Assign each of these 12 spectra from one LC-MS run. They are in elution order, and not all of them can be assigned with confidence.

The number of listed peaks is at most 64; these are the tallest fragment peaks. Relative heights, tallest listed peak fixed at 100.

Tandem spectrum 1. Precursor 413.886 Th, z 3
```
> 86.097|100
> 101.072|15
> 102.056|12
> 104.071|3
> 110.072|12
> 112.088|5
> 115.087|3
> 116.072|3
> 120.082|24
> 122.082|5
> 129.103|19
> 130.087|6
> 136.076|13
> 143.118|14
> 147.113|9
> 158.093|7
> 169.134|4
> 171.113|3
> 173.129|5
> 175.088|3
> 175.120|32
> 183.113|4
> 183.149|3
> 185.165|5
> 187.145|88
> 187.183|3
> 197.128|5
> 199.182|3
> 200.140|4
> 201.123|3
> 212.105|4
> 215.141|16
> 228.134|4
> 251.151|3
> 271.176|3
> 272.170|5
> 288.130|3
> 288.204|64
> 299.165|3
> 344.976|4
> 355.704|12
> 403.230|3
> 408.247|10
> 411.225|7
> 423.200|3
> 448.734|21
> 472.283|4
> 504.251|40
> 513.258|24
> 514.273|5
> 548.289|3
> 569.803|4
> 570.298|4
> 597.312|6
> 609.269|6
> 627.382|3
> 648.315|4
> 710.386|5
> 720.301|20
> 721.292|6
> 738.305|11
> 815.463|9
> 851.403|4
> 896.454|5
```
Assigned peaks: {"y1+": 175.120, "y2+": 288.204, "y3+": 403.230, "y4+": 597.312, "y5+": 710.386, "y5++": 355.704, "y7+": 896.454, "y7++": 448.734, "y8++": 513.258, "y9++": 569.803, "b2+": 215.141, "y1-NH3+": 158.093, "y2-NH3+": 271.176, "y8-H2O++": 504.251, "b2-H2O+": 197.128, "a2+": 187.145, "LH[+57.0215]D internal": 423.200, "L/I immonium": 86.097, "E immonium": 102.056, "H immonium": 110.072, "R-NH3 immonium": 112.088}
Assignment: TLEGELH[+57.0215]DLR (75%)

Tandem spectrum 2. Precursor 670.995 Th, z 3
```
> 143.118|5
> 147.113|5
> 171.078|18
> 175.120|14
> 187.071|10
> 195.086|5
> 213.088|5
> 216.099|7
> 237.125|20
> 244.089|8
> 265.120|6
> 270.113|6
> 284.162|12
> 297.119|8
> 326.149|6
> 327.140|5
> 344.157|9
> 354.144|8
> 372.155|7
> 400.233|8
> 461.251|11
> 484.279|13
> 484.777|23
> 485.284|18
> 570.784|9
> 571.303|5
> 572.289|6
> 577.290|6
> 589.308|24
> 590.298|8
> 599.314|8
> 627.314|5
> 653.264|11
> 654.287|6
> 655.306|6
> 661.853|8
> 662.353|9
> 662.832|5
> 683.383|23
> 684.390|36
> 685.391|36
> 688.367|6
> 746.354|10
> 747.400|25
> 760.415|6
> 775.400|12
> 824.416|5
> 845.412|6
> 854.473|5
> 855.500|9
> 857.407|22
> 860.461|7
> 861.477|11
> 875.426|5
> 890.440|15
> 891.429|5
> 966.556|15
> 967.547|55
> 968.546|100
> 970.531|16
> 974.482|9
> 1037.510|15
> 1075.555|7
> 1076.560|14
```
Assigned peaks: {"y1+": 175.120, "y4+": 461.251, "y5+": 589.308, "y6+": 688.367, "y7+": 775.400, "y8+": 890.440, "y9+": 1037.510, "b6+": 599.314, "b7+": 746.354, "b8+": 845.412, "b9+": 974.482, "y5-H2O+": 571.303, "y5-NH3+": 572.289, "y16-H2O++": 875.426}
Assignment: KN[+0.9840]GVQAM[+15.9949]VEFDSVQSAQR (85%) / KNGVQ[+0.9840]AM[+15.9949]VEFDSVQSAQR (10%)

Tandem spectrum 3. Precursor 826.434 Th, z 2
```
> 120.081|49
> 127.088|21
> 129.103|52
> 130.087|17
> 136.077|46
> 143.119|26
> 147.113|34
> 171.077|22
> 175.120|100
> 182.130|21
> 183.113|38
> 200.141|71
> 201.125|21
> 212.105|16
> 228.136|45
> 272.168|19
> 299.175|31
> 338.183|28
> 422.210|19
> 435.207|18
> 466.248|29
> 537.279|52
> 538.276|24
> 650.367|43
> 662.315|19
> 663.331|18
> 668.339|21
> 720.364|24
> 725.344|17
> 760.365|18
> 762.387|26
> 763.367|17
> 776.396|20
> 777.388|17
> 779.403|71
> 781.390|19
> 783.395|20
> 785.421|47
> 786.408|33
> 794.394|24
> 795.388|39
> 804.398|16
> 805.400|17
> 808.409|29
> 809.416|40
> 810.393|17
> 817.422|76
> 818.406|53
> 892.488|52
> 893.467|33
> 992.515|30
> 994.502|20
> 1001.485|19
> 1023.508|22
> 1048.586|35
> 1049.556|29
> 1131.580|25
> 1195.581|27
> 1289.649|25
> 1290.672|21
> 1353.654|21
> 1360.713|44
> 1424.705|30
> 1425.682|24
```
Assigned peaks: {"y1+": 175.120, "y2+": 338.183, "y3+": 466.248, "y4+": 537.279, "y5+": 650.367, "y6+": 779.403, "y7+": 892.488, "y8+": 1048.586, "y12+": 1424.705, "y13++": 762.387, "b2+": 228.136, "b3+": 299.175, "b7+": 760.365, "y11-H2O++": 668.339, "a2+": 200.141, "parent-H2O++": 817.422, "Y immonium": 136.077}
Assignment: QVAGTM[+15.9949]K[+27.9949]LELAQYR (90%)

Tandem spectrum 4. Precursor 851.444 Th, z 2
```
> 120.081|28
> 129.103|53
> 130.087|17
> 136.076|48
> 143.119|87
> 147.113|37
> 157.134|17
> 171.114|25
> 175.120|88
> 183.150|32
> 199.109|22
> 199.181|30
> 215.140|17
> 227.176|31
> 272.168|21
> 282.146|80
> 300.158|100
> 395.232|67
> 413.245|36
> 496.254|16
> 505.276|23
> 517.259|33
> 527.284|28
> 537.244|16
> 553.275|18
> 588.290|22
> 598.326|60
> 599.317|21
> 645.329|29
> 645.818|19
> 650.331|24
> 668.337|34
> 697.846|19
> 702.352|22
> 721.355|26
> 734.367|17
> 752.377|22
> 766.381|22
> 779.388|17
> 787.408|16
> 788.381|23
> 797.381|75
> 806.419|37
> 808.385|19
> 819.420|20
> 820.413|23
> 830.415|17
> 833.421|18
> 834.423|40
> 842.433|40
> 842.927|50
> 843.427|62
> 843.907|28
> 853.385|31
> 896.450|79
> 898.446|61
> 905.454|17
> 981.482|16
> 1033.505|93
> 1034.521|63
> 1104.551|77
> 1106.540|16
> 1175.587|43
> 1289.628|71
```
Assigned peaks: {"y1+": 175.120, "y5+": 505.276, "y6+": 668.337, "y7+": 797.381, "y8+": 896.450, "y9+": 1033.505, "y9++": 517.259, "y10+": 1104.551, "y11+": 1175.587, "y11++": 588.290, "y12+": 1289.628, "y14++": 752.377, "b2+": 199.109, "b3+": 300.158, "b4+": 413.245, "b5+": 527.284, "b6+": 598.326, "b8+": 806.419, "b10+": 1034.521, "y6-H2O+": 650.331, "b3-H2O+": 282.146, "b4-H2O+": 395.232, "a2+": 171.114, "parent-H2O++": 842.433, "parent-NH3++": 842.927, "IT internal": 215.140, "Y immonium": 136.076, "parent-NH3++ M+1": 843.427}
Assignment: [+27.9949]-GITINAAHVEYSTAAR (90%)

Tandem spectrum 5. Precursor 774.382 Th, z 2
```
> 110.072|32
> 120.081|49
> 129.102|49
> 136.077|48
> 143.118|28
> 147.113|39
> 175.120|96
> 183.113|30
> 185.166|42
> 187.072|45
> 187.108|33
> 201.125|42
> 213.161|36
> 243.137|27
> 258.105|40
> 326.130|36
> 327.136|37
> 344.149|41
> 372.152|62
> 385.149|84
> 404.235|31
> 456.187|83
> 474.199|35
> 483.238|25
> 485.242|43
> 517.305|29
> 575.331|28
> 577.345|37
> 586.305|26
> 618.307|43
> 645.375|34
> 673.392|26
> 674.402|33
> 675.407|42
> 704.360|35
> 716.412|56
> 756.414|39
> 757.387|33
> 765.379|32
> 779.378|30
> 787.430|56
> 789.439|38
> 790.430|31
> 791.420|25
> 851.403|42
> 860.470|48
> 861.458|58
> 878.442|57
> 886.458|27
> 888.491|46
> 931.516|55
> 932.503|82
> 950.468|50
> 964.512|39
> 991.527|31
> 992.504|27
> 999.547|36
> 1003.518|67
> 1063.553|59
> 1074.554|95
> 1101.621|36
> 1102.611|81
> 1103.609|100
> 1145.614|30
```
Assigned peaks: {"y1+": 175.120, "y4+": 517.305, "y5+": 645.375, "y6+": 716.412, "y7+": 787.430, "y8+": 888.491, "y9+": 1003.518, "y10+": 1074.554, "y11+": 1145.614, "b4+": 474.199, "b3-H2O+": 385.149, "b4-H2O+": 456.187, "parent-H2O++": 765.379}
Assignment: [+27.9949]-SWTAADTAAQITQR (90%)

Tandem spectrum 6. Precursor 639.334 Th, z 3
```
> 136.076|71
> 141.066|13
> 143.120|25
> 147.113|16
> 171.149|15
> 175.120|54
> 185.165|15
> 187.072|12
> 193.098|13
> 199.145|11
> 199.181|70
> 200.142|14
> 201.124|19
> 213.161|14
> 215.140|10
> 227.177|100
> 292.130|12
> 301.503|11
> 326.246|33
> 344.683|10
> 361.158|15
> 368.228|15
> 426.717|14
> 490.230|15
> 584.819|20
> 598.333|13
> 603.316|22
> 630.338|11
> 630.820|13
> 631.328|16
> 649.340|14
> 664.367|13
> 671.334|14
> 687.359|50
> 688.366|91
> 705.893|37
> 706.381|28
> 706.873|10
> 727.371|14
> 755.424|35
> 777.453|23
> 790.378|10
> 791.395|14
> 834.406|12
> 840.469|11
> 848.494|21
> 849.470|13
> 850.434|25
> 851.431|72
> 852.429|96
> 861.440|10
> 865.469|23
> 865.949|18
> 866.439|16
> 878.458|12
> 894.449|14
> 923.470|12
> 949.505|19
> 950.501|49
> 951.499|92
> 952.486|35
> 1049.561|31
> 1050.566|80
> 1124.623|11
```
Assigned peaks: {"y1+": 175.120, "y4+": 598.333, "y5+": 727.371, "y6+": 840.469, "y9++": 584.819, "y10++": 649.340, "y11++": 705.893, "y12++": 755.424, "y14++": 865.469, "b2+": 187.072, "y7-H2O+": 951.499, "y7-NH3+": 952.486, "Y immonium": 136.076}
Assignment: ADGYVLEGK[+14.0157]ELEFYLR (75%) / ADGYVLEGKE[+14.0157]LEFYLR (5%)

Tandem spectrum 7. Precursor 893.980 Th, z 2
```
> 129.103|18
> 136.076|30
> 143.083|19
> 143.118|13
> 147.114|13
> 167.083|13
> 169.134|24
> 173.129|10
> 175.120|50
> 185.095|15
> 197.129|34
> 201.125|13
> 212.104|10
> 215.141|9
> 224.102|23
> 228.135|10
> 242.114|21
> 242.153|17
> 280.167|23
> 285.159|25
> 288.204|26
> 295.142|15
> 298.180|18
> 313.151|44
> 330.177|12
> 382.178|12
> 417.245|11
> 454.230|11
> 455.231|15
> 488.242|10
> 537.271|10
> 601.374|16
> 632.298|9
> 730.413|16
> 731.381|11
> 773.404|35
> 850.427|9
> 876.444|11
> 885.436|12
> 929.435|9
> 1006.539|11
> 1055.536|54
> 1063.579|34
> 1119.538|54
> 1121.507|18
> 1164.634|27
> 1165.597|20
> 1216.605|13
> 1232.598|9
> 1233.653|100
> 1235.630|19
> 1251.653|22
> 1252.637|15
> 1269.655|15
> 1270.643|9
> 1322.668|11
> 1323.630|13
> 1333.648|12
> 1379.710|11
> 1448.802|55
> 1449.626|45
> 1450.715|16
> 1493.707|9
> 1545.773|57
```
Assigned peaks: -
Assignment: unknown

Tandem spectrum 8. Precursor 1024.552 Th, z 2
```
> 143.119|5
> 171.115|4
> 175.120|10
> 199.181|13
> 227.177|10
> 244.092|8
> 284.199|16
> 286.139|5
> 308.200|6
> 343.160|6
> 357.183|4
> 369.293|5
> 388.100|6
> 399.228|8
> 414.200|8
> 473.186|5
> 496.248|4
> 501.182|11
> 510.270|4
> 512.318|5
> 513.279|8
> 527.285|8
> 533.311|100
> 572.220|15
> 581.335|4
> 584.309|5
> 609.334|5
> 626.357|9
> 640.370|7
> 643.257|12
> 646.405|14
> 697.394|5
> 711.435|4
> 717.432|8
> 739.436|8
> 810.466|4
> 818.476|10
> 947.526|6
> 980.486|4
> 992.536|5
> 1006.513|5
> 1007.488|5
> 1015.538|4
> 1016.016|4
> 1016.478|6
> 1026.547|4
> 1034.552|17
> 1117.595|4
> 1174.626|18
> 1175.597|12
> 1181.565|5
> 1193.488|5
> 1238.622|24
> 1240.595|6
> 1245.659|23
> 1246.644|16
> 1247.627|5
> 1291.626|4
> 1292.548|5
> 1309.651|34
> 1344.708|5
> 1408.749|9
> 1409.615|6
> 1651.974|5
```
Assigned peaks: -
Assignment: not identified

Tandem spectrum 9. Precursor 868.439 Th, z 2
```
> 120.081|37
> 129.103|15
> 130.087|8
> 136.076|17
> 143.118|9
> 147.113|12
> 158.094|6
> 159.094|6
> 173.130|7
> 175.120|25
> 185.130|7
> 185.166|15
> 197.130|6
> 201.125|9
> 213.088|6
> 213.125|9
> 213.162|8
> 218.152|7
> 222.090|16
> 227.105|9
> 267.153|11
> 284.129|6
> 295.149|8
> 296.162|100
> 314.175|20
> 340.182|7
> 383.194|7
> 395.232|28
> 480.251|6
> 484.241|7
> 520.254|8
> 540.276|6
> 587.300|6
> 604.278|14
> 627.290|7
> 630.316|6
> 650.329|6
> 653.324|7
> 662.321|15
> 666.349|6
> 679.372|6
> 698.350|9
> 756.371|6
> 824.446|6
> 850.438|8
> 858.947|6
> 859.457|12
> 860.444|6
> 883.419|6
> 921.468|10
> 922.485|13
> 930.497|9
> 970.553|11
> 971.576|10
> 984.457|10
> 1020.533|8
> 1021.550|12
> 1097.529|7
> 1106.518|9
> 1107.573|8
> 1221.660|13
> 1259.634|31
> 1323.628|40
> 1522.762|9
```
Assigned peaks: {"y1+": 147.113, "y2+": 218.152, "y4+": 480.251, "y5+": 627.290, "y7+": 883.419, "y8+": 984.457, "y9+": 1097.529, "y11+": 1323.628, "y11++": 662.321, "b2+": 213.125, "b3+": 314.175, "y1-H2O+": 129.103, "y1-NH3+": 130.087, "y2-NH3+": 201.125, "y9-H2O++": 540.276, "y11-CH4SO+": 1259.634, "y11-H2O++": 653.324, "b3-H2O+": 296.162, "b4-H2O+": 395.232, "a2+": 185.130, "VP internal": 197.130, "PE internal": 227.105, "F immonium": 120.081}
Assignment: [+27.9949]-ALTVPELTQQM[+15.9949]FDAK (80%)

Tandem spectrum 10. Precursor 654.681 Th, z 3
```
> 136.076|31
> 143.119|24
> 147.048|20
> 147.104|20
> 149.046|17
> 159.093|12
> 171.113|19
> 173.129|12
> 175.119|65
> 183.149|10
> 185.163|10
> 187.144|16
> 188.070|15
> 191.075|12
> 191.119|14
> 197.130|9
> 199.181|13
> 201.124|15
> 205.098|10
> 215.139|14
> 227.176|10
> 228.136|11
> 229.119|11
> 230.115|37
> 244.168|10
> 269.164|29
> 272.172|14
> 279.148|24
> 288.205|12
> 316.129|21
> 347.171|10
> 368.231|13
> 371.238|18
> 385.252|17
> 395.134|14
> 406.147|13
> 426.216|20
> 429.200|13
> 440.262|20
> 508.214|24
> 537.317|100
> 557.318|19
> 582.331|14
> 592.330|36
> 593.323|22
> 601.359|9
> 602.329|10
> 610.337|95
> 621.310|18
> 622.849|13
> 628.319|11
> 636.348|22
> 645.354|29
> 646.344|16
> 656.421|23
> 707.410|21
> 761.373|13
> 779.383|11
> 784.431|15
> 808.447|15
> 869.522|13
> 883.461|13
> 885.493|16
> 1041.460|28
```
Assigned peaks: {"y1+": 175.119, "y2+": 272.172, "y4+": 440.262, "y5+": 537.317, "y5++": 269.164, "y7+": 707.410, "y11++": 592.330, "y15++": 784.431, "b3+": 395.134, "b4+": 508.214, "b5+": 621.310, "b7+": 779.383, "b9+": 1041.460}
Assignment: [+27.9949]-DNHLLGTFDLTGIPPAPR (80%)

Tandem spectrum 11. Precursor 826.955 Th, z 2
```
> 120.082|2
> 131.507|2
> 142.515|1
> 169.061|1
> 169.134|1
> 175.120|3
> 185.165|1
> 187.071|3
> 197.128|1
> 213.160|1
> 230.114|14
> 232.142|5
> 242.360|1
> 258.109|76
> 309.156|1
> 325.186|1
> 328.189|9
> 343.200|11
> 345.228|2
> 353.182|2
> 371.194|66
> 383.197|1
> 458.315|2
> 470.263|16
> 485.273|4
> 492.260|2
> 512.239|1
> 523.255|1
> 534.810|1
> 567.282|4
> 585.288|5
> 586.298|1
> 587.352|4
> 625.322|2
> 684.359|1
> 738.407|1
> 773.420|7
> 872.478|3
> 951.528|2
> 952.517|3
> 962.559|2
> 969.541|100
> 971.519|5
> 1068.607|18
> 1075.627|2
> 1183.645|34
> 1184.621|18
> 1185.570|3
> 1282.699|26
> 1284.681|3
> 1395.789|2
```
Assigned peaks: {"y1+": 175.120, "y2+": 232.142, "y3+": 345.228, "y4+": 458.315, "y5+": 587.352, "y7+": 773.420, "y8+": 872.478, "y9+": 969.541, "y9++": 485.273, "y10+": 1068.607, "y10++": 534.810, "y11+": 1183.645, "y12+": 1282.699, "y13+": 1395.789, "b2+": 187.071, "b3+": 258.109, "b4+": 371.194, "b5+": 470.263, "b6+": 585.288, "b7+": 684.359, "y9-H2O+": 951.528, "y9-NH3+": 952.517, "b2-H2O+": 169.061, "b4-H2O+": 353.182, "b6-H2O+": 567.282, "a3+": 230.114, "a4+": 343.200, "VP-CO internal": 169.134, "IV-CO internal": 185.165, "VP internal": 197.128, "IV internal": 213.160, "IVD internal": 328.189, "PVGE internal": 383.197, "PVGEE internal": 512.239, "PVGEEL internal": 625.322}
Assignment: [+27.9949]-TGAIVDVPVGEELLGR (90%)

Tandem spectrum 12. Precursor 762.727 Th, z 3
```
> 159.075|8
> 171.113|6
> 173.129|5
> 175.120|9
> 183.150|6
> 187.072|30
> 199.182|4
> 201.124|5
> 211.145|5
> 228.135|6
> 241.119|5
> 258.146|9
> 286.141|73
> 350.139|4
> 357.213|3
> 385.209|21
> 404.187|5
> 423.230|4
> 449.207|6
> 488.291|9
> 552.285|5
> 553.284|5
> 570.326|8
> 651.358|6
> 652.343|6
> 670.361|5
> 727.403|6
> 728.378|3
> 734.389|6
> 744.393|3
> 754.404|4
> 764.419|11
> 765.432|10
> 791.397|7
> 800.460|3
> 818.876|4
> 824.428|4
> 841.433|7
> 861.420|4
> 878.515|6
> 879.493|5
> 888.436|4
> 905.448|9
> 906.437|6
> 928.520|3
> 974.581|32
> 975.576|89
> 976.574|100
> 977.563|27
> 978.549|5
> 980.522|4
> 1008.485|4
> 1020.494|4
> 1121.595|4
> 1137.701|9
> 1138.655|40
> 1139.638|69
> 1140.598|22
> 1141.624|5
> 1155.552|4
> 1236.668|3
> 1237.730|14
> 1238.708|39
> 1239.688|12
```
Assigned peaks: {"y6+": 734.389, "y7+": 791.397, "y8+": 905.448, "b2+": 171.113, "b9+": 861.420, "b10+": 1008.485, "b11+": 1155.552, "y7-CH4SO+": 727.403, "y8-NH3+": 888.436}
Assignment: AVANETGAFFFLINGPE[+14.0157]IM[+15.9949]SK (25%) / AVANETGAFFFLINGPEIM[+15.9949]SK[+14.0157] (10%)

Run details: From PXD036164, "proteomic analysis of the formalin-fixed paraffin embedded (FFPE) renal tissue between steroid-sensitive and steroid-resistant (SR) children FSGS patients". This sample is of Homo sapiens origin. Recorded for this sample: material: kidney biopsy, formalin-fixed paraffin-embedded; clinical group: focal segmental glomerulosclerosis (children). The proteins underwent trypsin digestion. Spectra were recorded on Q Exactive HF using HCD fragmentation.